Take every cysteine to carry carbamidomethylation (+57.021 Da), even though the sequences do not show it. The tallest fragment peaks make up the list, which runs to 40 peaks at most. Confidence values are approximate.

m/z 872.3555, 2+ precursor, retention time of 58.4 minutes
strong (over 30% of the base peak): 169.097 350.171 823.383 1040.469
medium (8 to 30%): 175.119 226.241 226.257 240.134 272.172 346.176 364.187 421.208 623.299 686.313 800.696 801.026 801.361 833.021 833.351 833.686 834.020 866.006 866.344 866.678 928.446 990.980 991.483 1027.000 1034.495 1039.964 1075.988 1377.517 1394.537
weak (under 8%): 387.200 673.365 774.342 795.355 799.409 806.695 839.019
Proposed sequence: not identified

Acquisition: The sample analysed here came from Arabidopsis thaliana. Sample conditions: strain: Col-0; genotype: wild type; material: root; treatment: abscisic acid (ABA); dose: 50 µM; time: 0 min; extract: phosphopeptide enrichment (HAMMOC). Proteins were subjected to digestion with trypsin. Instrument: Q Exactive (fragmentation by HCD).